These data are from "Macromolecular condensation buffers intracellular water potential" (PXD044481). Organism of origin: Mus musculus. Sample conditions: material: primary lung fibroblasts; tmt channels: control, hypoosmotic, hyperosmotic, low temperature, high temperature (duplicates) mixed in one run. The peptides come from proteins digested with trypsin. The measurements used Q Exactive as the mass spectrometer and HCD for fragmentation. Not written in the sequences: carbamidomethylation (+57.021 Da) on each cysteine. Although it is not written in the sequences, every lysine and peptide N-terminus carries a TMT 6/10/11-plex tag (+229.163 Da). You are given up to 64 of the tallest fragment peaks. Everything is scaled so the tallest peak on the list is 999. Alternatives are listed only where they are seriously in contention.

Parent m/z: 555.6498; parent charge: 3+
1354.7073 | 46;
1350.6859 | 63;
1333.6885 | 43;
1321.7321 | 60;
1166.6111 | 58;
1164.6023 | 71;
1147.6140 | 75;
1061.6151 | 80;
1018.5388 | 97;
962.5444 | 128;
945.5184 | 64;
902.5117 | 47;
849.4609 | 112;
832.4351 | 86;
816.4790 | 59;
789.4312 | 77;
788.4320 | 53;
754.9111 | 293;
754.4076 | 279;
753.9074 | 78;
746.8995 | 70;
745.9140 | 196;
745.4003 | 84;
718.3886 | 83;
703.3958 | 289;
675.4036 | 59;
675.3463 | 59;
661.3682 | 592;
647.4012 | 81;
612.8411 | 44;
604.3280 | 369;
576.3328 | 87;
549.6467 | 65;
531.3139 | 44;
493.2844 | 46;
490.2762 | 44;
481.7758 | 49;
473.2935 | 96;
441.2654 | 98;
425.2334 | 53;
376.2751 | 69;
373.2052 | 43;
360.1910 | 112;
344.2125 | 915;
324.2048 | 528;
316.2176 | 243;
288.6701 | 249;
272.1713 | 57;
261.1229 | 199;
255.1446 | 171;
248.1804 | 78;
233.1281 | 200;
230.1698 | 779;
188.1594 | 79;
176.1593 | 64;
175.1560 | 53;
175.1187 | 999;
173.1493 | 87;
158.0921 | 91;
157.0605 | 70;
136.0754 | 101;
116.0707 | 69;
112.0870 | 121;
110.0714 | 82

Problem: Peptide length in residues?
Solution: The peptide is 10 residues long.

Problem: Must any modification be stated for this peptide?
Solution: No, none.

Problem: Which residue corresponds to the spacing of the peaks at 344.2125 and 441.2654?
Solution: With a residue mass of 97.0528, proline (P) matches the gap of 97.0529.

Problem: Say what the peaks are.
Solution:
- 112.0870: imm. R-NH3
- 136.0754: imm. Y
- 158.0921: y1-NH3+
- 175.1187: y1+
- 230.1698: tag ion
- 233.1281: int. PY-CO
- 261.1229: int. PY
- 316.2176: a1+
- 324.2048: y3++
- 344.2125: b1+
- 360.1910: int. PYV
- 373.2052: y4-NH3++
- 425.2334: y5++
- 441.2654: b2+
- 473.2935: int. DK
- 481.7758: y6++
- 531.3139: y7++
- 549.6467: precursor-H2O+++
- 576.3328: a3+
- 604.3280: b3+
- 612.8411: y8++
- 647.4012: y3+
- 661.3682: y9++
- 675.3463: int. SDKD
- 675.4036: a4+
- 703.3958: b4+
- 745.4003: y4-NH3+
- 745.9140: b9++
- 816.4790: b5+
- 832.4351: y5-NH3+
- 849.4609: y5+
- 945.5184: y6-NH3+
- 962.5444: y6+
- 1018.5388: b7+
- 1061.6151: y7+
- 1321.7321: y9+

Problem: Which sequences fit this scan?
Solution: NPYVLSDKDR
Probability: 99%
Not ruled out: none

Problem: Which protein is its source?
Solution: Leucyl-cystinyl aminopeptidase (Lnpep, Q8C129), residues 719 to 728.